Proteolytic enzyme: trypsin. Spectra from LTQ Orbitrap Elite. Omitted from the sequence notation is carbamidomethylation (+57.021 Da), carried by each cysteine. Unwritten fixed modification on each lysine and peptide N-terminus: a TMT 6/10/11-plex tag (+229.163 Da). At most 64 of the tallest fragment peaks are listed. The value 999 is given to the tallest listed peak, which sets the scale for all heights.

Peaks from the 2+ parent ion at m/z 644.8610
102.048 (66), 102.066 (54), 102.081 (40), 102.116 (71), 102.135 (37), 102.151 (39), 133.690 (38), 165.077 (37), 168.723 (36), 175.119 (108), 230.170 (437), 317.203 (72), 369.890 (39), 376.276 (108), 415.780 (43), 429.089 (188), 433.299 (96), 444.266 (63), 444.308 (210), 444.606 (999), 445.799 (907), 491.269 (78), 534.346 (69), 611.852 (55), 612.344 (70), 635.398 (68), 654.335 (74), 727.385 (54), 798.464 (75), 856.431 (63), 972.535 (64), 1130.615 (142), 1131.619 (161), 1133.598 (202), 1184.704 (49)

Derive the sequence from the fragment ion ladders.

The neutral mass is 1287.707 Da for the 2+ precursor at m/z 644.8610.

The y-ion series, read from the C-terminus, with a start of 19.018 (water plus a proton):
y1 376.276: +357.258 = K(+229.16)
y2 433.299: +57.023 = G
y3 534.346: +101.047 = T
y4 635.398: +101.052 = T
y5 798.464: +163.066 = Y
y7 972.535: +174.071 = perhaps S + S
Gap from the last y ion to MH+: 316.18 = S with the terminal +229.16

Stepping through the b ions from the N-terminus, beginning from a proton (1.007):
b1 317.203: +316.196 = S with the terminal +229.16
b3 491.269: +174.066 = perhaps S + S
b4 654.335: +163.066 = Y
b6 856.431: +202.096 = a mass that would fit A + M, or T + T
MH+ minus water minus the last b ion: 414.27 = a mass that would fit G + K(+229.16)

These singly charged ions give only part of the sequence: S{174.066}YTTGK.

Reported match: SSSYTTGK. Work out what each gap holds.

174.066: SS, 174.064 by calculation
The peptide's calculated mass is 1287.708 Da.

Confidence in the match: 99%
Peak annotations: intact tag 230.170; b1 317.203; y1 376.276; y2 433.299; b3 491.269; y3 534.346; y4 635.398; b4 654.335; y5 798.464; b6 856.431; y7 972.535